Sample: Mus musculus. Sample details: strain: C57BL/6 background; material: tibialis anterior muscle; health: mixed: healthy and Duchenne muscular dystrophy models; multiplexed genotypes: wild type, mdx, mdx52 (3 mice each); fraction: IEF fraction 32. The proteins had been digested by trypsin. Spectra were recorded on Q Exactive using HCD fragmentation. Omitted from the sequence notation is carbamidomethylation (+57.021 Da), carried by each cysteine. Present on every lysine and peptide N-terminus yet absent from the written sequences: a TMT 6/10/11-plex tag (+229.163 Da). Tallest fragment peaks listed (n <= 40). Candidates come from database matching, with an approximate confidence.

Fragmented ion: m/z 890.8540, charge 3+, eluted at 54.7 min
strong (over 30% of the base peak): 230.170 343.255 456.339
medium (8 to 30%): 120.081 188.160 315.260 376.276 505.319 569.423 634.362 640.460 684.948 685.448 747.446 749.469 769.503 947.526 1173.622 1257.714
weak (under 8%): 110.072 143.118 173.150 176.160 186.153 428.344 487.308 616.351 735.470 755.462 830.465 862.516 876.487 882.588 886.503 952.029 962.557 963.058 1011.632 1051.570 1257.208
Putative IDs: {"LLLAELEKEPEAEIEEK": 0.99}
PTMs: only the fixed ones
Bonds covered: 15 of 16
Measured neutral mass: 2669.540 Da
Residues the ladder does not order: P10-E11
Assigned peaks: 230.170 (intact tag), 315.260 (a1), 343.255 (b1), 376.276 (y1), 428.344 (a2), 456.339 (b2), 487.308 (y2-H2O), 505.319 (y2), 569.423 (b3), 616.351 (y3-H2O), 634.362 (y3), 640.460 (b4), 684.948 (b8²⁺), 685.448 (b8²⁺ 13C), 747.446 (y4), 749.469 (b9²⁺), 769.503 (b5), 830.465 (y10²⁺), 862.516 (b11²⁺), 876.487 (y5), 882.588 (b6), 947.526 (y6), 962.557 (b13²⁺), 963.058 (b13²⁺ 13C), 1011.632 (b7), 1051.570 (y14²⁺), 1173.622 (y8)